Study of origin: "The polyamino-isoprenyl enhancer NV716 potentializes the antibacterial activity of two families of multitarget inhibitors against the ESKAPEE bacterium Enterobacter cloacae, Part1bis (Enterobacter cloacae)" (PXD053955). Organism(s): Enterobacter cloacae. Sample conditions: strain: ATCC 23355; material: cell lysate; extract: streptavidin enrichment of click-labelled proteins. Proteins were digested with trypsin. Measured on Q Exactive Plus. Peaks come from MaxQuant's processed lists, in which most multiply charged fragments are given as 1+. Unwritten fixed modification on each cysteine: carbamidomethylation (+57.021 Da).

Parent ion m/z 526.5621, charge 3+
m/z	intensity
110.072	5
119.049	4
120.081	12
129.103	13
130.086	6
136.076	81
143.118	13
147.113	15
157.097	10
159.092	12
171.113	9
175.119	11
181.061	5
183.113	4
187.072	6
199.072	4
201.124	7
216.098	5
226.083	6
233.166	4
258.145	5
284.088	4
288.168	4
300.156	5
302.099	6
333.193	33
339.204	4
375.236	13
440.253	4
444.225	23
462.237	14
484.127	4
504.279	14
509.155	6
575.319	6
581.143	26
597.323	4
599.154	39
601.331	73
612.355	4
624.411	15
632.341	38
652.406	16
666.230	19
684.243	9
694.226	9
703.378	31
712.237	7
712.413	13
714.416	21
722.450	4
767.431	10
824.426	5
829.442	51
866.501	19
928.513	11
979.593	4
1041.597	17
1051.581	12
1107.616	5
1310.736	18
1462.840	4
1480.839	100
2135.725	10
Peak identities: 147.11 is y1; 333.19 is y2; 462.24 is y3; 575.32 is y4; 632.34 is y5; 703.38 is y6; 484.13 is b4; 599.15 is b5; 712.24 is b6; 129.10 is y1-H2O; 130.09 is y1-NH3; 444.23 is y3-H2O; 581.14 is b5-H2O; 694.23 is b6-H2O; 684.24 is a6; 300.16 is int GIE; 136.08 is immonium Y; 159.09 is immonium W
Peptide call: ENSEDIYAGIEWK and an aluminium ion in place of three protons (+23.958 Da), position not fixed by the fragments
Confidence: 90%
Precursor neutral mass: 1576.664 Da